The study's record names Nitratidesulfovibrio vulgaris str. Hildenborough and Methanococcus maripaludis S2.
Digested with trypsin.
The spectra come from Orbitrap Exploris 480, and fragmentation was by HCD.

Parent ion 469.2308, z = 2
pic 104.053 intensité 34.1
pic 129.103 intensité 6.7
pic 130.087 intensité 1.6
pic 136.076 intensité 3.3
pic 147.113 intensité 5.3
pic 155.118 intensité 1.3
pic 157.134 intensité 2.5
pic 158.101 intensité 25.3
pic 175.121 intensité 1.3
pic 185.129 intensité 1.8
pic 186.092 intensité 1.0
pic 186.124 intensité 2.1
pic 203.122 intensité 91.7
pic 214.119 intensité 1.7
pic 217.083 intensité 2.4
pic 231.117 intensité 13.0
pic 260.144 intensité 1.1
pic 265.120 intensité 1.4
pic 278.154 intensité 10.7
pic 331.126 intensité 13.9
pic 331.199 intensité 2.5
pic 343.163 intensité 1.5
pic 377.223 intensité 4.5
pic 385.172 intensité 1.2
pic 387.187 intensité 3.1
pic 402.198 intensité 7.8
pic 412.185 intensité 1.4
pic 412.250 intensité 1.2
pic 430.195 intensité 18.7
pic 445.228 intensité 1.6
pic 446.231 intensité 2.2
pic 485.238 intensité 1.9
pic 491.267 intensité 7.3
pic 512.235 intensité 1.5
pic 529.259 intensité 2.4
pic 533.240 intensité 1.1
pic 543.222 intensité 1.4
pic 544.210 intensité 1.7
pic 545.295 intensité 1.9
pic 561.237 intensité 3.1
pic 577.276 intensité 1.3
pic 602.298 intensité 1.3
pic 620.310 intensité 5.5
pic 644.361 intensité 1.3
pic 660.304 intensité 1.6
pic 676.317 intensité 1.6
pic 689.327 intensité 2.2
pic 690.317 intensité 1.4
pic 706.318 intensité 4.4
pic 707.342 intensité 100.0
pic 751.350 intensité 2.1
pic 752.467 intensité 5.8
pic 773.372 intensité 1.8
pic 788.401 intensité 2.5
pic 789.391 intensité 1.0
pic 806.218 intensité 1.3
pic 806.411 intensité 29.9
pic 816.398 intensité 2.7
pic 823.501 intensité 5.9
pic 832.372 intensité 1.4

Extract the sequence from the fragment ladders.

A neutral mass of 936.447 Da follows from the precursor at m/z 469.2308 with charge 2+.

From a start of water plus a proton (19.018), the y ions read from the C-terminal end:
y1 147.113: +128.095 = K
y2 278.154: +131.041 = M
y3 377.223: +99.069 = V
y4 491.267: +114.044 = N
y5 620.310: +129.043 = E
y6 707.342: +87.032 = S
y7 806.411: +99.069 = V
MH+ - last y ion: 131.04 = M

Start at 1.007 (a proton) and follow the b series from the N-terminus:
b2 231.117: +230.110 = a mass that would fit E + T, or M + V
b(n) 561.237: +330.120 = a gap, left open
b(n) 660.304: +99.067 = V
From the end of the b ladder to the whole peptide (MH+, less water): 259.14 = a mass that would fit K + M

Answer: the peptide is MVSENVMK, with calculated mass 936.441 Da.

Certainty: near certain, 99%
Peak identities:
104.05: immonium M
129.10: y1-H2O
130.09: y1-NH3
147.11: y1
186.12: int(NV-CO)
203.12: a2
214.12: int(NV)
217.08: int(SE)
231.12: b2
260.14: y2-H2O
278.15: y2
331.13: int(SEN)
343.16: int(ENV)
377.22: y3
430.20: int(VSEN)
491.27: y4
533.24: a5
543.22: b5-H2O
544.21: b5-NH3
561.24: b5
602.30: y5-H2O
620.31: y5
660.30: b6
689.33: y6-H2O
690.32: y6-NH3
707.34: y6
788.40: y7-H2O
789.39: y7-NH3
806.41: y7